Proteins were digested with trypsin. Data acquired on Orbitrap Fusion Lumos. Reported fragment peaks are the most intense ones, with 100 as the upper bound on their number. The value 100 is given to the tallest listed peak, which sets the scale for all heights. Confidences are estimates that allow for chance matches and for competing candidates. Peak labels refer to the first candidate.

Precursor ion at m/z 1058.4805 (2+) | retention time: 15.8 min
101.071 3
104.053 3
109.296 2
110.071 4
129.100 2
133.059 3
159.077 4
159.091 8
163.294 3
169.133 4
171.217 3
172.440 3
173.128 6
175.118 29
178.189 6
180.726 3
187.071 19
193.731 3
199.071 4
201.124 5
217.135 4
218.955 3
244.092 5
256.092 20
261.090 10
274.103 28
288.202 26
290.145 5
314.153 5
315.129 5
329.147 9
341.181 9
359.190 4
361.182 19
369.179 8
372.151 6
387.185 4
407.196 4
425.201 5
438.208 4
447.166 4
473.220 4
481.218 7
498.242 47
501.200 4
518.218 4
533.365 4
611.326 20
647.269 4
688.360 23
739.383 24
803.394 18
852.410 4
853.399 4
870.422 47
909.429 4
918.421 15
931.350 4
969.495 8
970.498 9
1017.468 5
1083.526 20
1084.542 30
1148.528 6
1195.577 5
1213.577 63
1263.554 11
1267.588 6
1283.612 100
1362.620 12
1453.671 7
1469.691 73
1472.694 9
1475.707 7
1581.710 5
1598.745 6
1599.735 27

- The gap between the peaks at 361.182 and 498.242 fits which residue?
  The step is 137.060; histidine (H) has residue mass 137.059 and matches it.

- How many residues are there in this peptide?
  18 residues in total.

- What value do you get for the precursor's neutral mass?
  2114.946 Da = 2 × (m/z − 1.00728).

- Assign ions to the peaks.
  - y1 +R, 175.118
- y2 +D, 290.145
- y3 +A, 361.182
- y4 +H, 498.242
- y5 +I, 611.326
- y6 +Q, 739.383
- y7 +M, 870.422
- y8 +V, 969.495
- y9 +N, 1083.526
- y11 +AE, 1283.612
- y12 +W, 1469.691
- y13 +E, 1598.745
- b2 +GE, 187.071
- b3 +S, 274.103
- b4 +L, 387.185
- b6 +ME, 647.269
- y4-NH3, 481.218
- y7-H2O, 852.410
- y7-NH3, 853.399
- y13-NH3, 1581.710
- b3-H2O, 256.092
- b4-H2O, 369.179
- a2, 159.077
- a4, 359.190
- int(SL-CO), 173.128
- int(SL), 201.124
- int(EN), 244.092
- int(ME), 261.090
- int(AEN), 315.129
- int(MEW), 447.166
- int(NVMQ), 473.220
- imm. Q, 101.071
- imm. M, 104.053
- imm. H, 110.071
- imm. W, 159.091
- y8 iso1, 970.498

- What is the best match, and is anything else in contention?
  GESLMEWAENVMQIHADR (almost certain)

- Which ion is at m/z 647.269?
  m/z 647.269, ion b6, the first 6 residues (GESLME), charge 1+.

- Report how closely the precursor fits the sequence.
  The m/z calculates to 1058.4830, so the error is -2.3 ppm.